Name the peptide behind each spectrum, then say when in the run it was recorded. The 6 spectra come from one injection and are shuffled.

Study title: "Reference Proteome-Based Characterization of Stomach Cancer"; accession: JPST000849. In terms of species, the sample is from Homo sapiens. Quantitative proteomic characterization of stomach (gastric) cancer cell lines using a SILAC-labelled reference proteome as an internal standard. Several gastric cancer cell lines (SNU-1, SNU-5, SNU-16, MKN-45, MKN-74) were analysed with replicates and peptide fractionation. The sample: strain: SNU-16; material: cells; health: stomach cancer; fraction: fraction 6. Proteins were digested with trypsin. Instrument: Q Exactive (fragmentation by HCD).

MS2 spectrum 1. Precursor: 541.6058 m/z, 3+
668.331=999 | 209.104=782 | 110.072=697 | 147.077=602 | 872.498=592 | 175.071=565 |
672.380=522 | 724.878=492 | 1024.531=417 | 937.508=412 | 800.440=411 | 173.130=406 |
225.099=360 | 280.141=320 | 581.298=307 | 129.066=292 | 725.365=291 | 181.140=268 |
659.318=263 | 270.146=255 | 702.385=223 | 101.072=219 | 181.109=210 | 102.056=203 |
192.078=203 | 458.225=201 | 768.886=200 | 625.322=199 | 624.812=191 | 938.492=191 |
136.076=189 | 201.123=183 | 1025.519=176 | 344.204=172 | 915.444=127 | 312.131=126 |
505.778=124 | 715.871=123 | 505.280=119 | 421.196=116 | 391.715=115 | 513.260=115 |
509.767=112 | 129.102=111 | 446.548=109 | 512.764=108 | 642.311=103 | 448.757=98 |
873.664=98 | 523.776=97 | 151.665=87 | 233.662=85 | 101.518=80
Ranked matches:
1) SSLSSHSHQSQIYR(+6) - confident, 99%
Peak identities:
- immonium Q, 101.07
- immonium H, 110.07
- immonium Y, 136.08
- a(2), 147.08
- internal SL-CO, 173.13
- b(2), 175.07
- y(1), 181.14
- internal SL, 201.12
- internal SH, 225.10
- b(3)-H2O, 270.15
- internal SSH, 312.13
- y(2), 344.20
- y(6)-H2O 2+, 391.72
- y(8) 2+, 512.76
- y(8) 2+ isotope, 513.26
- y(9) 2+, 581.30
- y(10) 2+, 624.81
- y(11) 2+, 668.33
- y(5), 672.38
- y(12)-H2O 2+, 715.87
- y(12) 2+, 724.88
- y(6), 800.44
- y(7), 937.51
- y(8), 1024.53
RT (min): 15.0

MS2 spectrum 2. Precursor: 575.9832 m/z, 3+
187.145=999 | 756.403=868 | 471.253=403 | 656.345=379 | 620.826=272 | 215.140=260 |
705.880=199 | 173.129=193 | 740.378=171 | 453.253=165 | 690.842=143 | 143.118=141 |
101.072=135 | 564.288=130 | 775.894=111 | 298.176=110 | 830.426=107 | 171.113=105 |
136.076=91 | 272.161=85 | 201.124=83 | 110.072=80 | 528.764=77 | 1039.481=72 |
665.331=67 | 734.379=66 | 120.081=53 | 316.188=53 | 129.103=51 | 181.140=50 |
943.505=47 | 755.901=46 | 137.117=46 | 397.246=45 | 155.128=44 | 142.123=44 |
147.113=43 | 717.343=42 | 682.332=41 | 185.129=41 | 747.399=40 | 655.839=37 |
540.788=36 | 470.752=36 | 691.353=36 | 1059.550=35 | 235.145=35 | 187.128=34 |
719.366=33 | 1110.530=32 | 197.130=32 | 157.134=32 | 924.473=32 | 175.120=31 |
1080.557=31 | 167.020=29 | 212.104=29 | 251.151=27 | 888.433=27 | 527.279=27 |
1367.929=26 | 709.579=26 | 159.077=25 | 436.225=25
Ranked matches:
1) TITVALADGGR(+6)PDNTGR(+6) - confident, 99%
Peak identities:
- internal VA-CO, 143.12
- internal AL-CO, 157.13
- internal TG, 159.08
- internal VA, 171.11
- internal TV-CO, 173.13
- y(1), 181.14
- internal AL, 185.13
- a(2), 187.15
- b(2)-H2O, 197.13
- internal TV, 201.12
- b(2), 215.14
- internal TVA, 272.16
- b(3)-H2O, 298.18
- b(3), 316.19
- b(4)-H2O, 397.25
- y(4)-NH3, 436.23
- y(4), 453.25
- y(9) 2+, 471.25
- y(10) 2+, 528.76
- y(11) 2+, 564.29
- y(12) 2+, 620.83
- y(13) 2+, 656.35
- y(6), 665.33
- y(14) 2+, 705.88
- y(15)-H2O 2+, 747.40
- y(15) 2+, 756.40
- y(9)-NH3, 924.47
- y(11)-NH3, 1110.53
RT (min): 45.0

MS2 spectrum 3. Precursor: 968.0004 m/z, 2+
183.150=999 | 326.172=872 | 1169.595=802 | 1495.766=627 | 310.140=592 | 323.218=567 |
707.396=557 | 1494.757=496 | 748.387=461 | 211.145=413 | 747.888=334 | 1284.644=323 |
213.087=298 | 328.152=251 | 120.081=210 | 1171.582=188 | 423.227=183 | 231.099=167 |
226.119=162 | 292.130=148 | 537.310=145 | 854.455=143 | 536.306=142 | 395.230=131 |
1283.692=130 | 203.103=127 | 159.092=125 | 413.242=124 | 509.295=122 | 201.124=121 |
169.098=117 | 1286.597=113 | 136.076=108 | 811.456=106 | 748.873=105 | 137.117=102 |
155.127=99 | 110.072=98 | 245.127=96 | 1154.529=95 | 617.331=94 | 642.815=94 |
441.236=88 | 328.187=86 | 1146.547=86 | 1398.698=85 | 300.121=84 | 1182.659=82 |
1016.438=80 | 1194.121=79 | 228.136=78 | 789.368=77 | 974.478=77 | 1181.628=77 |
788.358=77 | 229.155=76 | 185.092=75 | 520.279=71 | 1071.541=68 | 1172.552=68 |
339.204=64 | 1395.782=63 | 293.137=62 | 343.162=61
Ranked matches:
1) ETPLPIDPSMFPTWPAK(+8) - confident, 99%
Peak identities:
- immonium F, 120.08
- y(1)-H2O, 137.12
- y(1), 155.13
- immonium W, 159.09
- internal PA, 169.10
- internal PL-CO, 183.15
- internal PS, 185.09
- a(2), 203.10
- internal PL, 211.15
- b(2)-H2O, 213.09
- b(2), 231.10
- internal FP, 245.13
- internal DPS, 300.12
- b(3)-H2O, 310.14
- y(3), 323.22
- internal PID, 326.17
- b(3), 328.15
- a(4), 413.24
- b(4)-H2O, 423.23
- b(4), 441.24
- y(4), 509.30
- b(5)-H2O, 520.28
- internal PLPID, 536.31
- y(11) 2+, 642.82
- y(6), 707.40
- y(13) 2+, 747.89
- b(7)-H2O, 748.39
- y(10), 1169.60
- y(13), 1494.76
- y(13) isotope, 1495.77
RT (min): 94.8

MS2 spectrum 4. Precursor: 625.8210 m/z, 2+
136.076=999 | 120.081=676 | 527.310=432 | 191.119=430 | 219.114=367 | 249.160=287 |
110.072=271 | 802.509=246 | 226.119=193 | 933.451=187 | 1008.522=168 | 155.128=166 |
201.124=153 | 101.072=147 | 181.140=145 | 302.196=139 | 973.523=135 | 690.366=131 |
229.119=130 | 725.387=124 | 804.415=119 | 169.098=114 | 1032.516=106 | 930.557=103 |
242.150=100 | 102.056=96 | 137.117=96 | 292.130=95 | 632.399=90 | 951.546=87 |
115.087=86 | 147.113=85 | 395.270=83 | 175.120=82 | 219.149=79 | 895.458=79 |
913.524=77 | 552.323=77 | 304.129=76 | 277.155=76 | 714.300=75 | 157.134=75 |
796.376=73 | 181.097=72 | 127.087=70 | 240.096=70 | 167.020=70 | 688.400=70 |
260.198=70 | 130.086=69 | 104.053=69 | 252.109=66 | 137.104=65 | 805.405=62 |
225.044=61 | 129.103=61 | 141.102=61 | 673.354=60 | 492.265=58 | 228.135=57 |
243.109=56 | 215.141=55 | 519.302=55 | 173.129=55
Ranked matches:
1) AFVENYPQFK(+8) - confident, 99%
Peak identities:
- immonium Q, 101.07
- immonium E, 102.06
- immonium F, 120.08
- immonium Y, 136.08
- y(1)-H2O, 137.12
- y(1), 155.13
- a(2), 191.12
- internal VE-CO, 201.12
- b(2), 219.11
- internal PQ, 226.12
- internal VE, 229.12
- y(2), 302.20
- y(4), 527.31
- y(5)-NH3, 673.35
- y(5), 690.37
- y(6), 804.42
- y(7), 933.45
- y(8), 1032.52
RT (min): 64.4

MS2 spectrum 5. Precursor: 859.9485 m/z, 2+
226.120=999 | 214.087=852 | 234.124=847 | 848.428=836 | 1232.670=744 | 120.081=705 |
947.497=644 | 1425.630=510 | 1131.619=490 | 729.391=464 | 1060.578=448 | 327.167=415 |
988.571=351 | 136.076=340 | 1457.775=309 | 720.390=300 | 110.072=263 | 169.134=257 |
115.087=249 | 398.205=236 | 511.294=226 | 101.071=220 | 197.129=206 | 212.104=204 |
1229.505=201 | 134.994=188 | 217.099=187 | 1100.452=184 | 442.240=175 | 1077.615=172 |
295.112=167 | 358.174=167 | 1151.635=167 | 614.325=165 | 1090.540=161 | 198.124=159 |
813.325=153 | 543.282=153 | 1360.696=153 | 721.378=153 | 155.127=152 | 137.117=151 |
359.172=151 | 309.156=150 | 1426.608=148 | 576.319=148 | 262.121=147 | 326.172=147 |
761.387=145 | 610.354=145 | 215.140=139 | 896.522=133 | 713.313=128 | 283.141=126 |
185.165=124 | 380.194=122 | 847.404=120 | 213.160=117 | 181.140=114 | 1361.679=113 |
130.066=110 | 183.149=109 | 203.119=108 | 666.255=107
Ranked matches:
1) NFPQTALVSFATTGEK(+8) - confident, 99%
Peak identities:
- immonium Q, 101.07
- immonium F, 120.08
- y(1)-H2O, 137.12
- y(1), 155.13
- internal LV-CO, 185.17
- internal PQ-CO, 198.12
- internal LV, 213.16
- internal PQ, 226.12
- a(2), 234.12
- b(2), 262.12
- internal PQT-H2O, 309.16
- internal PQT, 327.17
- b(3), 359.17
- internal PQTA, 398.21
- y(4), 442.24
- y(5), 543.28
- internal PQTALV, 610.35
- y(6), 614.33
- y(14)-H2O 2+, 720.39
- y(14) 2+, 729.39
- y(7), 761.39
- y(8), 848.43
- y(9), 947.50
- y(10), 1060.58
- y(11), 1131.62
- y(12), 1232.67
- b(13)-NH3, 1361.68
- y(14), 1457.78
RT (min): 88.8

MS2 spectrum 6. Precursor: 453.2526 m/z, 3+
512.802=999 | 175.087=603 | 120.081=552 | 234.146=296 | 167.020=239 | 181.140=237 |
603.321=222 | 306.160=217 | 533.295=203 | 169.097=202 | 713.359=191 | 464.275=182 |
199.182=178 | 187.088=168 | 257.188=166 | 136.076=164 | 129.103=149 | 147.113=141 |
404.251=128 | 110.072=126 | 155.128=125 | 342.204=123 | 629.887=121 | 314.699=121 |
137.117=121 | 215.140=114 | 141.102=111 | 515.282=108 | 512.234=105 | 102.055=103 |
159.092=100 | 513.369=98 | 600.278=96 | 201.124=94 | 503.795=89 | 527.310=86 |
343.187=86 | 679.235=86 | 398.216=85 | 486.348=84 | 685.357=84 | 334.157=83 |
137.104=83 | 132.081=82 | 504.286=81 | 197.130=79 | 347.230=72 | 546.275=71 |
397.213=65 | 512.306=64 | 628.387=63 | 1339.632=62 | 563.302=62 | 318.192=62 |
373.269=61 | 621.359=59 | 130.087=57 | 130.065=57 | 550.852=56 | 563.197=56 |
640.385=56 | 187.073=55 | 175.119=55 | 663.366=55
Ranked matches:
1) FWPAIDDGLR(+6)R(+6) - confident, 98%
Peak identities:
- immonium F, 120.08
- immonium W, 159.09
- y(1), 181.14
- y(4) 2+, 257.19
- a(2), 306.16
- y(5) 2+, 314.70
- b(2), 334.16
- y(9) 3+, 342.20
- y(8) 2+, 464.28
- y(9)-H2O 2+, 503.80
- y(9)-NH3 2+, 504.29
- internal PAIDD, 512.23
- y(9) 2+, 512.80
- y(4), 513.37
RT (min): 76.1